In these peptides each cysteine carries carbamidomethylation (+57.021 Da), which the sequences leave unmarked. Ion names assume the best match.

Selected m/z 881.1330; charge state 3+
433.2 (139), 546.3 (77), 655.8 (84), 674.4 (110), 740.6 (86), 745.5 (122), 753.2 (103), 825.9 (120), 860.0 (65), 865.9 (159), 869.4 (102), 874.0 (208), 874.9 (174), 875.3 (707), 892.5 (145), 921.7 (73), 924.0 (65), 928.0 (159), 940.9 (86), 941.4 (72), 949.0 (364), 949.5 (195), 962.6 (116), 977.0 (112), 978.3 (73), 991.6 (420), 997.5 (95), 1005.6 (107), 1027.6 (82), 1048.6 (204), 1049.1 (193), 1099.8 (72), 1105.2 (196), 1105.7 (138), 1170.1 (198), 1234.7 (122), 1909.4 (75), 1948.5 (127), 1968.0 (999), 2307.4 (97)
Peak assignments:
433.2  y3
546.3  y4
674.4  y5
745.5  y6 or y13^2+
825.9  b15^2+
892.5  y7
949.0  b17^2+
991.6  y8
1048.6  b19^2+
1105.2  b20^2+
1170.1  b21^2+
1968.0  b18
First choice: ILINRPEAMNALNEAVFAQLEER
Certainty: strong
Also possible: none found
Modifications: none | Molecular formula: C115H189N33O36S | Precursor mass error: +3.0 ppm | Taxon: Desulfonema magnum | Neutral mass: 2640.377 Da | Order not shown by the fragments: I1-A15, E22-R23

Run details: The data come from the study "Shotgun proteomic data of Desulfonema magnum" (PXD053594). The specimen is from Desulfonema magnum str. Montpellier. Sample details: material: cells; medium: butyrate; extract: whole-cell lysate, in-solution tryptic digest (shotgun). The enzyme used for digestion was trypsin. The spectra were recorded on Bruker Daltonics amaZon series. The fragment scans are low resolution (about ±0.5 m/z).